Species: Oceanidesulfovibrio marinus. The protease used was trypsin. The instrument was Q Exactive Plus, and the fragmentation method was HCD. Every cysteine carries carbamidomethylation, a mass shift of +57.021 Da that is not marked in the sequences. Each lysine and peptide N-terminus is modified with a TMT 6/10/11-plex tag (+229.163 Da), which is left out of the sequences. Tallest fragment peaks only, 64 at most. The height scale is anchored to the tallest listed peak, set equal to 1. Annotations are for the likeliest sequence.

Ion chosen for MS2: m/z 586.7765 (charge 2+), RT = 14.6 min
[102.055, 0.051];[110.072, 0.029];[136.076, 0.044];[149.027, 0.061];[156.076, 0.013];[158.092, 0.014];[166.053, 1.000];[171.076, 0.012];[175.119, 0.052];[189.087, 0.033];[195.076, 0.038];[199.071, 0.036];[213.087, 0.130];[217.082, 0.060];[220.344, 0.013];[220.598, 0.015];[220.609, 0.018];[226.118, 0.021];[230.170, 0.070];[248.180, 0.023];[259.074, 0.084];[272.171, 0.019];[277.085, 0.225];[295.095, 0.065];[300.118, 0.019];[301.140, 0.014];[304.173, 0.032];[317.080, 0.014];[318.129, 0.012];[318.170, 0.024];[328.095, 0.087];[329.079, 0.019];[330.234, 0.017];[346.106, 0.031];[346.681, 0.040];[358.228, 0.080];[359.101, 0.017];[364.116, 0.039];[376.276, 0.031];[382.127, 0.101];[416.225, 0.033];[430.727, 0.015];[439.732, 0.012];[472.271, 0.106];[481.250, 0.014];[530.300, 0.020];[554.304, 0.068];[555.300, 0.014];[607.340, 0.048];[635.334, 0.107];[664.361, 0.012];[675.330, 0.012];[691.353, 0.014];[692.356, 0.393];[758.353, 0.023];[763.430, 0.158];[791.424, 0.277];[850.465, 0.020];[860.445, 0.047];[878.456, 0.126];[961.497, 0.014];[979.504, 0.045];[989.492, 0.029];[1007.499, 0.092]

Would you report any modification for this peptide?
Yes. The peptide carries the following: oxidation on M8.

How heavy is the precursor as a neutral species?
1171.538 Da; that is (m/z − 1.00728) times 2.

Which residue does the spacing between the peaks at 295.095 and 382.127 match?
Difference 87.032, in line with serine (S) (residue mass 87.032).

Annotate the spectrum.
| m/z | ion |
|---|---|
| 166.053 | y1 +M(ox) |
| 295.095 | y2 +E |
| 382.127 | y3 +S |
| 358.228 | b1 +Q |
| 472.271 | b2 +N |
| 635.334 | b3 +Y |
| 692.356 | b4 +G |
| 791.424 | b5 +V |
| 878.456 | b6 +S |
| 1007.499 | b7 +E |
| 277.085 | y2-H2O |
| 318.129 | y3-CH4SO |
| 364.116 | y3-H2O |
| 675.330 | b4-NH3 |
| 860.445 | b6-H2O |
| 989.492 | b7-H2O |
| 330.234 | a1 |
| 607.340 | a3 |
| 664.361 | a4 |
| 763.430 | a5 |
| 850.465 | a6 |
| 979.504 | a7 |
| 189.087 | internal SE-CO |
| 199.071 | internal SE-H2O |
| 217.082 | internal SE |
| 102.055 | immonium E |
| 136.076 | immonium Y |
| 230.170 | intact tag |

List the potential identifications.
QNYGVSEM(ox) (confidence 0.99)

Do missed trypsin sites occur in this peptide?
None were missed.

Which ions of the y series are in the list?
y1, y2 and y3.

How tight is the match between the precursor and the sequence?
Calculation gives m/z 586.7764, hence an error of +0.2 ppm.